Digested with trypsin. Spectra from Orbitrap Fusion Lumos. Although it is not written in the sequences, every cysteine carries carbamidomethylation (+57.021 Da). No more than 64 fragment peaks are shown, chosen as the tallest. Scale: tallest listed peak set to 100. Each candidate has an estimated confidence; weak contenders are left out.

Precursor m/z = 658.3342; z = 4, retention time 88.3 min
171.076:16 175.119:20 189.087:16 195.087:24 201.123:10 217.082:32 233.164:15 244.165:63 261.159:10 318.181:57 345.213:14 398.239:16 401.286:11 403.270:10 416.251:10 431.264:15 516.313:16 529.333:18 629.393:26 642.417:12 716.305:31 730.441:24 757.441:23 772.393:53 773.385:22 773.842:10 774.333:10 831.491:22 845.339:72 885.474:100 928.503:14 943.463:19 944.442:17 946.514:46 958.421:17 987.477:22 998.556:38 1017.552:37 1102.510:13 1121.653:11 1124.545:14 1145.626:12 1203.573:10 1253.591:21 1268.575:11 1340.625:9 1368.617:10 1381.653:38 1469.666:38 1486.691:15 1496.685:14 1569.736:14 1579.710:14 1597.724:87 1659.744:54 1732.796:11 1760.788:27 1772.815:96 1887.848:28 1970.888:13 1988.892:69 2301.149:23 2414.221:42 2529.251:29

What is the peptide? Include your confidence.
TDLIDRDCLTHEQYLDLLATPK
How sure: near certain, 99%
Not ruled out: -

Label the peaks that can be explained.
y2+	244.17
y3+	345.21
y4+	416.25
y5+	529.33
y6+	642.42
y7+	757.44
y19+	2301.15
y20+	2414.22
y21+	2529.25
b2+	217.08
b9+	1102.51
b10+	1203.57
b11+	1340.63
b12+	1469.67
b13+	1597.72
b14+	1760.79
b16+	1988.89
y4-H2O+	398.24
b13-H2O+	1579.71
b16-H2O+	1970.89
a2+	189.09
a13+	1569.74
a14+	1732.80

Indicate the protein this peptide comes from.
Uncharacterized protein (g.23425, A0A1B6G8Q9, Cuerna arida), residues 72 to 93.

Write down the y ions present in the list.
y2, y3, y4, y5, y6, y7, y19, y20 and y21.

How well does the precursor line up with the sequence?
m/z calculated: 658.3337. Resulting error: +0.7 ppm.

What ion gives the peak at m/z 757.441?
The peak at m/z 757.441 is assigned to y7+, which represents the last 7 residues (DLLATPK), charge 1+.